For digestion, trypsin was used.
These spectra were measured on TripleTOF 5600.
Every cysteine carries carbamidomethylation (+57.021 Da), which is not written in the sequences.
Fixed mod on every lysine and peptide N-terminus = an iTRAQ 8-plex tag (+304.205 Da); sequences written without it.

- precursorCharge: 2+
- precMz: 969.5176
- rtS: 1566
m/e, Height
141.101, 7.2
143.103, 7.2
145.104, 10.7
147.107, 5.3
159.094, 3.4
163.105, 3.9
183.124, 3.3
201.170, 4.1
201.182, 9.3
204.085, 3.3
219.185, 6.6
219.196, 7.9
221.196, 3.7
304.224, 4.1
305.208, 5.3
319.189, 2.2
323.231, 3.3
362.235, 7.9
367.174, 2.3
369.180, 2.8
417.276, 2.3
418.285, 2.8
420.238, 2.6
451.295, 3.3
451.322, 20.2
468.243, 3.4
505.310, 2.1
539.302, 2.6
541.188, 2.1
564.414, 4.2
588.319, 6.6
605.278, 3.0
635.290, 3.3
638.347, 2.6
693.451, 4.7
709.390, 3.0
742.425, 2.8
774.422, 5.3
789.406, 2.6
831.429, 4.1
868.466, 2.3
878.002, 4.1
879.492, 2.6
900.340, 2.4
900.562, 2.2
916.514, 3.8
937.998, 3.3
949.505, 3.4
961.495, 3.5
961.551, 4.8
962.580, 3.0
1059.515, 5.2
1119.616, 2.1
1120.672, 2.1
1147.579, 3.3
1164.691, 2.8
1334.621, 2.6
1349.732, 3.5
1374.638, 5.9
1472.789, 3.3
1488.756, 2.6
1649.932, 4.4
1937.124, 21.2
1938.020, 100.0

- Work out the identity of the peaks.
  y1 +K = 451.32; y3 +EI = 693.45; b1 +G = 362.24; b3 +PE = 588.32; b4 +W = 774.42; b5 +G = 831.43; b8 +GGN = 1059.52; b10 +WE = 1374.64; W immonium = 159.09

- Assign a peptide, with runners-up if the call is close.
  GPEWGGGNWEIK
ID confidence: 0.99
Close rivals: nothing close

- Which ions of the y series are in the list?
  y1 and y3.

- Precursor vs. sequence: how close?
  Calc. m/z 969.5201, error -2.6 ppm.

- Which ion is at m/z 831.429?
  The ion b5 accounts for m/z 831.429: the first 5 residues (GPEWG), charge 1+.

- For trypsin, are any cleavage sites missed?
  No missed cleavages.